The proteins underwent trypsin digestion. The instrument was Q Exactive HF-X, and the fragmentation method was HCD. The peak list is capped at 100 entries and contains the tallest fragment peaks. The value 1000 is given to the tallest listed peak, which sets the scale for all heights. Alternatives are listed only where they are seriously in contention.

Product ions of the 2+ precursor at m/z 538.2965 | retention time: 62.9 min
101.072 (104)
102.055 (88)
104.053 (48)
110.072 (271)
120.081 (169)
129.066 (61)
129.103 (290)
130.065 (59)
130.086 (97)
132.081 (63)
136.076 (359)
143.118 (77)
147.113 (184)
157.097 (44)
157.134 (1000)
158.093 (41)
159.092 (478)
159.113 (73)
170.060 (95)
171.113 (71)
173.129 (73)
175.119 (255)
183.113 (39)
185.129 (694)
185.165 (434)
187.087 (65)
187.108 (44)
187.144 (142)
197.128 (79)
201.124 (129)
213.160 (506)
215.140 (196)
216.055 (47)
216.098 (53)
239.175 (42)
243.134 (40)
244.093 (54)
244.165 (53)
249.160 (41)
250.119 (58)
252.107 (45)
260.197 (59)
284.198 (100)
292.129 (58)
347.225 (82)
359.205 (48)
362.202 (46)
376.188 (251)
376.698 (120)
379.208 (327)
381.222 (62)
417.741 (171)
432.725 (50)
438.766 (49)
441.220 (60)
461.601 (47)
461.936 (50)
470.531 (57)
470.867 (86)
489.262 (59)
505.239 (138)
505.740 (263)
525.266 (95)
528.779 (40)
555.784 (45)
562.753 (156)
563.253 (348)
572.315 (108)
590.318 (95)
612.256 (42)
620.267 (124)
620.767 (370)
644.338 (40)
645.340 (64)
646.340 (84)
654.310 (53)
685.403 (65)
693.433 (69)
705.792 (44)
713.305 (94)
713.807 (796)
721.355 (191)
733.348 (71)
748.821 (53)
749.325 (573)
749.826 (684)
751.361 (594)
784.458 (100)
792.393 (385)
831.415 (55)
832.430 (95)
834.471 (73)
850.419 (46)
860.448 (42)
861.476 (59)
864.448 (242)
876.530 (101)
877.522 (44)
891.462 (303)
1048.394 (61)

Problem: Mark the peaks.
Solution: 157.134 a2, 185.129 b2, 792.393 y7, 891.462 y8, 129.103 y1-H2O, 721.355 y6, 147.113 y1, 284.198 b3, 130.086 y1-NH3, 590.318 y5, 102.055 imm E, 260.197 y2, 104.053 imm M

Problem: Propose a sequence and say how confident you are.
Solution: ALVAMNESLK (0.99)

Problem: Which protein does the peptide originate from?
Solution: Coiled-coil domain-containing protein 93 (Ccdc93, Q7TQK5), residues 388 to 397.